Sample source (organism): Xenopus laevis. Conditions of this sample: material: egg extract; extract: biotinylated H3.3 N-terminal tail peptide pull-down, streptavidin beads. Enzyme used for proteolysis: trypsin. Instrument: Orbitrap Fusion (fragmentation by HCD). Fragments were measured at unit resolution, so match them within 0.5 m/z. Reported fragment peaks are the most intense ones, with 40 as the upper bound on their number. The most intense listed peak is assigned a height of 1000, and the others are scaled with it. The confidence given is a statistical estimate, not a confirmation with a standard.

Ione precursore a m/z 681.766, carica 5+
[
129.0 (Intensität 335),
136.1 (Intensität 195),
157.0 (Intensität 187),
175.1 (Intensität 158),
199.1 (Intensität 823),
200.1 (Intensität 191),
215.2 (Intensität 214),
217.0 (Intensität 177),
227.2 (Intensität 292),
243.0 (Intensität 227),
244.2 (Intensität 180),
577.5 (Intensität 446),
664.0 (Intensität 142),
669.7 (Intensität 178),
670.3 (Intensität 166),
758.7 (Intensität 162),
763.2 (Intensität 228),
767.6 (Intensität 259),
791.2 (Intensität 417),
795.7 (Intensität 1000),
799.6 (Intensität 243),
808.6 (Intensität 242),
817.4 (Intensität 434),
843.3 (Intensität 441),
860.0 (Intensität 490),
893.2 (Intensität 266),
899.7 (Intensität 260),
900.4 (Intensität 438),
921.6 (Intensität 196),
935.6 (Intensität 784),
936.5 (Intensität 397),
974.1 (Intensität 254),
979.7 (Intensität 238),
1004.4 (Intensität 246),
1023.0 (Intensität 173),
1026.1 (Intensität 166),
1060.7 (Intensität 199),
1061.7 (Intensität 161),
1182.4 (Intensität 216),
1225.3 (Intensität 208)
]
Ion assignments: 175.1 y1, 577.5 y9++, 799.6 y13++, 843.3 y14++, 900.4 y15++, 935.6 y16++, 1004.4 y17++, 1225.3 y21++, 817.4 y21+++, 860.0 y22+++, 893.2 y23+++, 979.7 y25+++, 227.2 b2, 199.1 a2
Possible sequences:
1. LLLEEMVKSEILHANSELSDIHIQSMLRR | 99%
Molecular formula: C147H250N42O46S2
Calculated monoisotopic mass: 3403.7956 Da
Protein: acetyl-CoA carboxylase (LOC108715603, A0A1L8HZX3)
Protein positions: 2301-2329
Protein's organism: Xenopus laevis
Measured neutral mass: 3403.794 Da
Order not fixed by the main ion series: L3-E4, E5-M6, S9-L12, E17-D20, I21-R28